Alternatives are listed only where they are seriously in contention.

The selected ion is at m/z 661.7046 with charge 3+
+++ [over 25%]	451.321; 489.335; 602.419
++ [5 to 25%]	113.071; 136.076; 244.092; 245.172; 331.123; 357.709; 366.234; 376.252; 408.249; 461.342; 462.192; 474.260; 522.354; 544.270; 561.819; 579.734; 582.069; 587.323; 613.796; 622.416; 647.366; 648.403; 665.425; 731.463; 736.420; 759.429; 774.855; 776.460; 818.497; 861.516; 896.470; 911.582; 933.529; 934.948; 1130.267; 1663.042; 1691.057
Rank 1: [TMTpro]-AIIESDQEQGR[Deamidated]K[TMTpro] (90%)
PTMs: a TMTpro tag on the N-terminus, citrullination on R11 and a TMTpro tag on K12; Chemical formula: C72[13C]14H145N19[15N]4O29; Calculated monoisotopic mass: 1982.0930 Da; Bond coverage: 8 of 11; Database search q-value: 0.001; Protein's organism: Homo sapiens; Observed mass: 1982.092 Da; Residues whose order the peaks leave open: Q7-Q9, G10-R11
Peaks accounted for: y1 (451.321) | y3 (665.425) | b1 (376.252) | b2 (489.335) | b3 (602.419) | b4 (731.463) | b5 (818.497) | b6 (933.529) | y3-NH3 (648.403) | y4-NH3 (776.460) | a2 (461.342) | int(DQ) (244.092) | int(SDQ) (331.123)

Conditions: Organism(s): Homo sapiens. Experimental condition: run type: fraction series; material: spinal cord tissue; extract: high-pH reversed-phase peptide fraction; fraction: 60. Peptides were generated by digestion with trypsin. The instrument was Orbitrap Astral, and the fragmentation method was HCD.